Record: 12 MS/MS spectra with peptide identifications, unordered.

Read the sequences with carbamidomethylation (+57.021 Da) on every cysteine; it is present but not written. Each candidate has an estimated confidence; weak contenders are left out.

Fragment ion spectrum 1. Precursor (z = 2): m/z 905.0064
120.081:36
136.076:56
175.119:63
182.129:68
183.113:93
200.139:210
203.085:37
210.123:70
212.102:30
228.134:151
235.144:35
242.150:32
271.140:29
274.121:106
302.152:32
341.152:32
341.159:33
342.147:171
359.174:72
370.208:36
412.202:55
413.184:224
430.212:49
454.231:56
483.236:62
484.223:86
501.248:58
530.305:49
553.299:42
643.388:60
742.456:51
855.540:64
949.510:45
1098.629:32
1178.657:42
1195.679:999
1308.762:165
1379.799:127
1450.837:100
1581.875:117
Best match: QVMAALPNELVIANVAR, very high, 99%
Chemical formula: C79H137N23O23S
Annotated peaks:
120.081:36 ?
136.076:56 ?
175.119:63 y1
182.129:68 ?
183.113:93 ?
200.139:210 a2
203.085:37 internal MA
210.123:70 b2-18
212.102:30 internal PN
228.134:151 b2
235.144:35 ?
242.150:32 ?
271.140:29 ?
274.121:106 internal MAA
302.152:32 internal VMA
341.152:32 ?
341.159:33 ?
342.147:171 b3-17
359.174:72 b3
370.208:36 ?
412.202:55 b4-18
413.184:224 b4-17
430.212:49 b4
454.231:56 internal LPNE
483.236:62 b5-18
484.223:86 b5-17
501.248:58 b5
530.305:49 y5
553.299:42 internal PNELV
643.388:60 y6
742.456:51 y7
855.540:64 y8
949.510:45 ?
1098.629:32 y10
1178.657:42 y11-17
1195.679:999 y11
1308.762:165 y12
1379.799:127 y13
1450.837:100 y14
1581.875:117 y15

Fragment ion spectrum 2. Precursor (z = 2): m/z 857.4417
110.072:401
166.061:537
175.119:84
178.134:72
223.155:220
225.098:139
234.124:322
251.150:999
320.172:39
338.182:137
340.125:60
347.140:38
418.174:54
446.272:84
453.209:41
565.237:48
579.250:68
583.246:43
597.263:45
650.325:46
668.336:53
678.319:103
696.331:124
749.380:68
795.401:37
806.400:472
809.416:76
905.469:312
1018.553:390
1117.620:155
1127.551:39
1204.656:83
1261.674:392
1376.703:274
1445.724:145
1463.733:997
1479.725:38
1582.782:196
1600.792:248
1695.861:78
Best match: IHSDGSVLVGSSELTGR, very high, 99%
Chemical formula: C71H120N22O27
Annotated peaks:
110.072:401 immonium H
166.061:537 ?
175.119:84 y1
178.134:72 ?
223.155:220 a2
225.098:139 internal HS
234.124:322 ?
251.150:999 b2
320.172:39 b3-18
338.182:137 b3
340.125:60 internal HSD
347.140:38 ?
418.174:54 ?
446.272:84 y4
453.209:41 b4
565.237:48 ?
579.250:68 b6-18
583.246:43 ?
597.263:45 b6
650.325:46 ?
668.336:53 a7
678.319:103 b7-18
696.331:124 b7
749.380:68 y7
795.401:37 ?
806.400:472 y8
809.416:76 b8
905.469:312 y9
1018.553:390 y10
1117.620:155 y11
1127.551:39 ?
1204.656:83 y12
1261.674:392 y13
1376.703:274 y14
1445.724:145 y15-18
1463.733:997 y15
1479.725:38 ?
1582.782:196 y16-18
1600.792:248 y16
1695.861:78 ?

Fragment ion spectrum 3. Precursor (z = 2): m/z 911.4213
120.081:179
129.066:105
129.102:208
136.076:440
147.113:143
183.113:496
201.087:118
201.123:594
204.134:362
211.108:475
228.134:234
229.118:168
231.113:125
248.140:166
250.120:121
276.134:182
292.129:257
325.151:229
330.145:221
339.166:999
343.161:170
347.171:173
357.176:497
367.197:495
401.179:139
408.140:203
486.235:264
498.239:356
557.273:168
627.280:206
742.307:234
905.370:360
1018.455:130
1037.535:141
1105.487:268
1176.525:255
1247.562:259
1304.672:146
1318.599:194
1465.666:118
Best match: EVQFAAASIYDEMYGK, very high, 99%
Chemical formula: C82H120N18O27S
Annotated peaks:
120.081:179 immonium F
129.066:105 ?
129.102:208 y1-18
136.076:440 immonium Y
147.113:143 y1
183.113:496 ?
201.087:118 ?
201.123:594 a2
204.134:362 y2
211.108:475 b2-18
228.134:234 internal VQ
229.118:168 b2
231.113:125 ?
248.140:166 internal QF-28
250.120:121 ?
276.134:182 internal QF
292.129:257 ?
325.151:229 ?
330.145:221 ?
339.166:999 b3-18
343.161:170 ?
347.171:173 internal QFA
357.176:497 b3
367.197:495 y3
401.179:139 ?
408.140:203 internal YDE
486.235:264 b4-18
498.239:356 y4
557.273:168 b5-18
627.280:206 y5
742.307:234 y6
905.370:360 y7
1018.455:130 y8
1037.535:141 ?
1105.487:268 y9
1176.525:255 y10
1247.562:259 y11
1304.672:146 ?
1318.599:194 y12
1465.666:118 y13

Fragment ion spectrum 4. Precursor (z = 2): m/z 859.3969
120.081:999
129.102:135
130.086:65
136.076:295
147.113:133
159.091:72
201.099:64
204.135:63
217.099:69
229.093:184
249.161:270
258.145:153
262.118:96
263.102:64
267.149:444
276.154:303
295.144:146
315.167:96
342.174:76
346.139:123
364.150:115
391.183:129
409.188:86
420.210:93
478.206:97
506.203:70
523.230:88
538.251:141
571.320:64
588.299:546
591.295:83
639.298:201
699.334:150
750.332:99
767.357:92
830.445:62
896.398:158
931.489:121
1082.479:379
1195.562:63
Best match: FFNNIWEQTFDEK, very high, 99%
Chemical formula: C81H108N18O24
Annotated peaks:
120.081:999 immonium F
129.102:135 y1-18
130.086:65 y1-17
136.076:295 ?
147.113:133 y1
159.091:72 immonium W
201.099:64 internal NN-28
204.135:63 ?
217.099:69 ?
229.093:184 internal NN
249.161:270 ?
258.145:153 y2-18
262.118:96 internal FN
263.102:64 internal FD
267.149:444 a2
276.154:303 y2
295.144:146 b2
315.167:96 ?
342.174:76 ?
346.139:123 internal TFD-18
364.150:115 internal TFD
391.183:129 y3
409.188:86 b3
420.210:93 ?
478.206:97 ?
506.203:70 b4-17
523.230:88 b4
538.251:141 y4
571.320:64 ?
588.299:546 ?
591.295:83 ?
639.298:201 y5
699.334:150 ?
750.332:99 y6-17
767.357:92 y6
830.445:62 ?
896.398:158 y7
931.489:121 ?
1082.479:379 y8
1195.562:63 y9

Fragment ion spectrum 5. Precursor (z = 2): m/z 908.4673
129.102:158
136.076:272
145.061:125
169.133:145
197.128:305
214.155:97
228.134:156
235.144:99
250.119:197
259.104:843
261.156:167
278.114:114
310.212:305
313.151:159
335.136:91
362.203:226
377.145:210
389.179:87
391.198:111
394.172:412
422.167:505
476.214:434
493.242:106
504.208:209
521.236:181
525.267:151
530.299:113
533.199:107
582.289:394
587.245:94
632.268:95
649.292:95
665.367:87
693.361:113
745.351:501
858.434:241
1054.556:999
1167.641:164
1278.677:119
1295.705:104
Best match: SGNYVQIPVIYGYTNK, very high, 99%
Chemical formula: C84H126N20O25
Annotated peaks:
129.102:158 y1-18
136.076:272 immonium Y
145.061:125 b2
169.133:145 internal PV-28
197.128:305 internal PV
214.155:97 ?
228.134:156 internal VQ
235.144:99 ?
250.119:197 internal NY-28
259.104:843 b3
261.156:167 y2
278.114:114 internal NY
310.212:305 internal IPV
313.151:159 ?
335.136:91 internal GNY
362.203:226 y3
377.145:210 ?
389.179:87 ?
391.198:111 internal YVQ
394.172:412 a4
422.167:505 b4
476.214:434 ?
493.242:106 a5
504.208:209 b5-17
521.236:181 b5
525.267:151 y4
530.299:113 internal PVIYG
533.199:107 ?
582.289:394 y5
587.245:94 ?
632.268:95 b6-17
649.292:95 b6
665.367:87 ?
693.361:113 internal PVIYGY
745.351:501 y6
858.434:241 y7
1054.556:999 y9
1167.641:164 y10
1278.677:119 y11-17
1295.705:104 y11

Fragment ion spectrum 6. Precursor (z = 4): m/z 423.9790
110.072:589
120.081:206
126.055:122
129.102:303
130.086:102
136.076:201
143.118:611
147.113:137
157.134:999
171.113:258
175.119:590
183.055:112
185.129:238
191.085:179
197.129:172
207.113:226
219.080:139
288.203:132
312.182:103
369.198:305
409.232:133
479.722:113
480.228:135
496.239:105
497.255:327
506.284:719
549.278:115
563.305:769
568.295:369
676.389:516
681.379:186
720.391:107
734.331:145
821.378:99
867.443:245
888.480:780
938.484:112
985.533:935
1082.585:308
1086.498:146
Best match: QLSANPPPPASHALHR, high, 90%
Chemical formula: C74H117N25O21
Annotated peaks:
110.072:589 immonium H
120.081:206 ?
126.055:122 ?
129.102:303 ?
130.086:102 ?
136.076:201 ?
143.118:611 ?
147.113:137 ?
157.134:999 ?
171.113:258 ?
175.119:590 y1
183.055:112 ?
185.129:238 ?
191.085:179 ?
197.129:172 ?
207.113:226 ?
219.080:139 ?
288.203:132 ?
312.182:103 y2
369.198:305 ?
409.232:133 ?
479.722:113 ?
480.228:135 ?
496.239:105 ?
497.255:327 ?
506.284:719 ?
549.278:115 ?
563.305:769 ?
568.295:369 ?
676.389:516 ?
681.379:186 ?
720.391:107 y6
734.331:145 ?
821.378:99 ?
867.443:245 ?
888.480:780 y8
938.484:112 ?
985.533:935 y9
1082.585:308 y10
1086.498:146 ?

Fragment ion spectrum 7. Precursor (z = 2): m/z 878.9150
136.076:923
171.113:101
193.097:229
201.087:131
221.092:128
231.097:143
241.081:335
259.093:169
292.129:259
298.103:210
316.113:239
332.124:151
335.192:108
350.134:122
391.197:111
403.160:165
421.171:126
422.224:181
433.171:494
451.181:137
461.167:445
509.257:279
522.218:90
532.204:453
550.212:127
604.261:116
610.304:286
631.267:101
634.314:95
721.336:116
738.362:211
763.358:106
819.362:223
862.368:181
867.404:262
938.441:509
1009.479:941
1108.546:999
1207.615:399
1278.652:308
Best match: EEGYAVVAAEQTSSSTK, very high, 99%
Chemical formula: C73H117N19O31
Annotated peaks:
136.076:923 immonium Y
171.113:101 internal AV
193.097:229 internal GY-28
201.087:131 internal AE
221.092:128 internal GY
231.097:143 a2
241.081:335 b2-18
259.093:169 b2
292.129:259 internal GYA
298.103:210 b3-18
316.113:239 b3
332.124:151 internal EGY-18
335.192:108 y3
350.134:122 internal EGY
391.197:111 internal GYAV
403.160:165 ?
421.171:126 internal EGYA
422.224:181 y4
433.171:494 ?
451.181:137 ?
461.167:445 b4-18
509.257:279 y5
522.218:90 a5
532.204:453 b5-18
550.212:127 b5
604.261:116 ?
610.304:286 y6
631.267:101 b6-18
634.314:95 ?
721.336:116 y7-17
738.362:211 y7
763.358:106 ?
819.362:223 ?
862.368:181 ?
867.404:262 y8
938.441:509 y9
1009.479:941 y10
1108.546:999 y11
1207.615:399 y12
1278.652:308 y13

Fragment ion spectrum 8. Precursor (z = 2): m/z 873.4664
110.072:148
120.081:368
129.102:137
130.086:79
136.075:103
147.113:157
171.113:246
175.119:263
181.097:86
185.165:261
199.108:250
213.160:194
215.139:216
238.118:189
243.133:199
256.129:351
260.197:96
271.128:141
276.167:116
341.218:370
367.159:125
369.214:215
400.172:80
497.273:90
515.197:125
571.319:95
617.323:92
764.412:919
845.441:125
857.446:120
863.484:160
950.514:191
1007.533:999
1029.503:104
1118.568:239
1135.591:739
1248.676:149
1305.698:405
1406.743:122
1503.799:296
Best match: LEPTGLQGSVPMFITR, very high, 99%
Chemical formula: C78H128N20O23S
Annotated peaks:
110.072:148 ?
120.081:368 immonium F
129.102:137 ?
130.086:79 ?
136.075:103 ?
147.113:157 ?
171.113:246 internal GL
175.119:263 y1
181.097:86 internal PT-18
185.165:261 ?
199.108:250 internal PT
213.160:194 ?
215.139:216 a2
238.118:189 internal PTG-18
243.133:199 b2
256.129:351 internal PTG
260.197:96 ?
271.128:141 ?
276.167:116 y2
341.218:370 ?
367.159:125 ?
369.214:215 internal PTGL
400.172:80 ?
497.273:90 internal PTGLQ
515.197:125 ?
571.319:95 ?
617.323:92 ?
764.412:919 y6
845.441:125 ?
857.446:120 ?
863.484:160 y7
950.514:191 y8
1007.533:999 y9
1029.503:104 ?
1118.568:239 y10-17
1135.591:739 y10
1248.676:149 y11
1305.698:405 y12
1406.743:122 y13
1503.799:296 y14

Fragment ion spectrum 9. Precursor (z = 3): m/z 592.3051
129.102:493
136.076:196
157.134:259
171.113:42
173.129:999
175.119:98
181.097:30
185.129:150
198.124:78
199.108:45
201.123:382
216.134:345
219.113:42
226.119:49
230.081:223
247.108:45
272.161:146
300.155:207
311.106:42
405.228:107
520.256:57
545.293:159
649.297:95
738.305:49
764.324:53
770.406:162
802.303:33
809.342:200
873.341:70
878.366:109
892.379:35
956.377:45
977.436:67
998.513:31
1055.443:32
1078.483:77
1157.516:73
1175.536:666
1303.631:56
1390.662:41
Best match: SLAISKPTVNDEDMVR, very high, 99%
Chemical formula: C74H127N21O27S
Annotated peaks:
129.102:493 ?
136.076:196 ?
157.134:259 internal LA-28
171.113:42 internal PT-28
173.129:999 a2
175.119:98 y1
181.097:30 internal PT-18
185.129:150 internal LA
198.124:78 internal SK-18
199.108:45 internal PT
201.123:382 b2
216.134:345 internal SK
219.113:42 ?
226.119:49 ?
230.081:223 ?
247.108:45 ?
272.161:146 b3
300.155:207 ?
311.106:42 ?
405.228:107 y3
520.256:57 y4
545.293:159 ?
649.297:95 y5
738.305:49 ?
764.324:53 y6
770.406:162 ?
802.303:33 ?
809.342:200 ?
873.341:70 ?
878.366:109 y7
892.379:35 ?
956.377:45 ?
977.436:67 y8
998.513:31 ?
1055.443:32 ?
1078.483:77 y9
1157.516:73 y10-18
1175.536:666 y10
1303.631:56 y11
1390.662:41 y12

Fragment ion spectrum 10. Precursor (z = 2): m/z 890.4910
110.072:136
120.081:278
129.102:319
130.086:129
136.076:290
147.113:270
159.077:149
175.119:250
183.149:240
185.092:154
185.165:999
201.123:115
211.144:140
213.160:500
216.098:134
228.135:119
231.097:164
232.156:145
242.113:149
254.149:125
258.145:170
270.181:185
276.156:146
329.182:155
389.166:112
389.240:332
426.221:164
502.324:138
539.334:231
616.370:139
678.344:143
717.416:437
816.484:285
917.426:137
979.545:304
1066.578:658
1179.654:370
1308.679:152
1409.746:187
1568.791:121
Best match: VLGTTELSYVTNILEK, very high, 99%
Chemical formula: C80H134N18O27
Annotated peaks:
110.072:136 ?
120.081:278 ?
129.102:319 y1-18
130.086:129 y1-17
136.076:290 immonium Y
147.113:270 y1
159.077:149 internal GT
175.119:250 ?
183.149:240 ?
185.092:154 ?
185.165:999 a2
201.123:115 internal LS
211.144:140 ?
213.160:500 b2
216.098:134 internal TN
228.135:119 internal NI
231.097:164 internal TE
232.156:145 ?
242.113:149 ?
254.149:125 ?
258.145:170 y2-18
270.181:185 b3
276.156:146 y2
329.182:155 internal TNI
389.166:112 internal GTTE
389.240:332 y3
426.221:164 ?
502.324:138 y4
539.334:231 ?
616.370:139 y5
678.344:143 ?
717.416:437 y6
816.484:285 y7
917.426:137 ?
979.545:304 y8
1066.578:658 y9
1179.654:370 y10
1308.679:152 ?
1409.746:187 y12
1568.791:121 ?

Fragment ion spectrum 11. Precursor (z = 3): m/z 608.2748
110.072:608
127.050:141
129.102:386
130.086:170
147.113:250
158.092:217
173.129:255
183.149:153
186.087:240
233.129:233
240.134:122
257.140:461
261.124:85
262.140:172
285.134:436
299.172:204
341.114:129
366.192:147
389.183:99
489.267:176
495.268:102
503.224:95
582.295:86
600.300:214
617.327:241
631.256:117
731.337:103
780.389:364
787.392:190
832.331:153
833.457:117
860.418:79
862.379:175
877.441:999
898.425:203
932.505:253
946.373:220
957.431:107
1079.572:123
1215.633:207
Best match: KEEEDSGGNPYQNLDK, very high, 99%
Chemical formula: C75H115N21O32
Annotated peaks:
110.072:608 ?
127.050:141 ?
129.102:386 y1-18
130.086:170 y1-17
147.113:250 y1
158.092:217 ?
173.129:255 ?
183.149:153 ?
186.087:240 ?
233.129:233 ?
240.134:122 b2-18
257.140:461 ?
261.124:85 ?
262.140:172 y2
285.134:436 ?
299.172:204 ?
341.114:129 ?
366.192:147 ?
389.183:99 internal PYQ
489.267:176 y4
495.268:102 ?
503.224:95 internal NPYQ
582.295:86 ?
600.300:214 y5-17
617.327:241 y5
631.256:117 b5
731.337:103 internal PYQNLD
780.389:364 y6
787.392:190 ?
832.331:153 b8
833.457:117 ?
860.418:79 y7-17
862.379:175 ?
877.441:999 y7
898.425:203 ?
932.505:253 ?
946.373:220 b9
957.431:107 ?
1079.572:123 ?
1215.633:207 ?

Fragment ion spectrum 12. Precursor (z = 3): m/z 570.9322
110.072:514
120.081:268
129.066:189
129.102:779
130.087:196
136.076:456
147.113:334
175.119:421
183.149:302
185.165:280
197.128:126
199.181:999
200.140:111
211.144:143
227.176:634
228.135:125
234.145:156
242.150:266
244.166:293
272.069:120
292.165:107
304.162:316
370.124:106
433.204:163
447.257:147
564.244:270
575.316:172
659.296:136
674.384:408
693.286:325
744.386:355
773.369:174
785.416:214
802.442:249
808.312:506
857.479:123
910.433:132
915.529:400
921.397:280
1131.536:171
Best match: QCYKPILDEMEER, very high, 99%
Chemical formula: C72H115N19O25S2
Annotated peaks:
110.072:514 ?
120.081:268 ?
129.066:189 ?
129.102:779 ?
130.087:196 ?
136.076:456 immonium Y
147.113:334 ?
175.119:421 y1
183.149:302 ?
185.165:280 ?
197.128:126 ?
199.181:999 ?
200.140:111 ?
211.144:143 ?
227.176:634 ?
228.135:125 ?
234.145:156 ?
242.150:266 ?
244.166:293 ?
272.069:120 b2-17
292.165:107 ?
304.162:316 y2
370.124:106 ?
433.204:163 y3
447.257:147 ?
564.244:270 y4
575.316:172 ?
659.296:136 b5-18
674.384:408 ?
693.286:325 y5
744.386:355 ?
773.369:174 b6-17
785.416:214 ?
802.442:249 ?
808.312:506 y6
857.479:123 ?
910.433:132 ?
915.529:400 ?
921.397:280 y7
1131.536:171 y9

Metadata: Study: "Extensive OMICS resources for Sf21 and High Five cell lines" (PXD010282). Organisms in this study: Spodoptera frugiperda and Trichoplusia ni. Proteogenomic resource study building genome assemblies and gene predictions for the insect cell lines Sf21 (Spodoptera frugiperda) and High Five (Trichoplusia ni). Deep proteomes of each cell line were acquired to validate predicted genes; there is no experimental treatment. Proteolysis was carried out with trypsin. Processing: isotope clusters collapsed and converted to charge 1; other peaks left as measured.